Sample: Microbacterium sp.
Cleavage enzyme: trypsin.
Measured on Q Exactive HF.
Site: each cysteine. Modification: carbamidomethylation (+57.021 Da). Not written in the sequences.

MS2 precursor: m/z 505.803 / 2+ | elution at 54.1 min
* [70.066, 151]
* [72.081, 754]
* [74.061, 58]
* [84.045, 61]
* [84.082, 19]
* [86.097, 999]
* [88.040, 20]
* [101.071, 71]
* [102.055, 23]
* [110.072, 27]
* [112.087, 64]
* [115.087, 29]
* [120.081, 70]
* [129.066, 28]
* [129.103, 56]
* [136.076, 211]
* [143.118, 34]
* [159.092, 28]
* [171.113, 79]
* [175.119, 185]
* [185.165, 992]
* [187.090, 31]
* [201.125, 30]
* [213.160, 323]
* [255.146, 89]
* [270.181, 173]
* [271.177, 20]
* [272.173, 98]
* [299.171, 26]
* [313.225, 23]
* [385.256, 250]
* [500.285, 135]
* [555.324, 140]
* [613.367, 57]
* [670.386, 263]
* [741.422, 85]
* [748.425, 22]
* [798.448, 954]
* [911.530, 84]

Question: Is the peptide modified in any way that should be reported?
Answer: No, there is none to report.

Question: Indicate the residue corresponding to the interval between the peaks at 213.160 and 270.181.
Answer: Difference 57.021, in line with glycine (G) (residue mass 57.021).

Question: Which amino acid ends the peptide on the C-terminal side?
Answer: Residue: arginine (R).

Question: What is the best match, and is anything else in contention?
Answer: VLGAGIDLPR
Match probability: 99%

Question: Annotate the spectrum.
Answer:
70.066 → imm P
72.081 → imm V
86.097 → imm L/I
88.040 → imm D
101.071 → internal-GA-28
112.087 → imm R-17
129.066 → internal-GA
143.118 → internal-LG-28
171.113 → internal-LG
175.119 → y1
185.165 → a2
213.160 → b2
255.146 → y2-17
270.181 → b3
272.173 → y2
299.171 → internal-LGAG
385.256 → y3
500.285 → y4
613.367 → y5
670.386 → y6
741.422 → y7
798.448 → y8
911.530 → y9

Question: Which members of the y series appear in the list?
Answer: y1, y2, y3, y4, y5, y6, y7, y8 and y9.

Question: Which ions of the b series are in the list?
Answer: b2 and b3.